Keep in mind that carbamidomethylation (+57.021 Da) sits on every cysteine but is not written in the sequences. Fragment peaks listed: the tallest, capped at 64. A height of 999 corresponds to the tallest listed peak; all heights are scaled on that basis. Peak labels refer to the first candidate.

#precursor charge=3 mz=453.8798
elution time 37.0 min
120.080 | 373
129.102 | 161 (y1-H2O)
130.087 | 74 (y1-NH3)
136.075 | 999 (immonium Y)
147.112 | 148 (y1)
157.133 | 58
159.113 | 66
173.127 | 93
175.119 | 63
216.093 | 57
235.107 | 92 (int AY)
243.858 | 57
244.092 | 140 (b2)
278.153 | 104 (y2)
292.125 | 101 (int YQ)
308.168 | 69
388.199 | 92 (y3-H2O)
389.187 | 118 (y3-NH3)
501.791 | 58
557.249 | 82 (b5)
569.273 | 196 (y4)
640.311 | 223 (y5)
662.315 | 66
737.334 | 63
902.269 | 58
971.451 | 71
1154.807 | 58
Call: NELEAYAYQMK
Estimated probability: 99%
Alternatives: nothing close
Modified residues: none
Molecular formula: C60H90N14O20S
Calculated monoisotopic mass: 1358.6177 Da
Precursor error: -0.1 ppm
Share of listed intensity explained: 68%
Bond coverage: 6 of 10
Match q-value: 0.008
From protein: Endoplasmic reticulum chaperone BiP homolog (hsp-4, P20163)

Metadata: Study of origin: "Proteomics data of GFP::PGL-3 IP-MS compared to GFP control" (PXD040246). The origin of the sample is Caenorhabditis elegans. Experimental condition: material: embryos; treatment: heat stress (26 °C); extract: GFP-Trap immunoprecipitation. Protein cleavage by trypsin. The peptide ions were fragmented by HCD; the mass spectrometer was Orbitrap Exploris 480.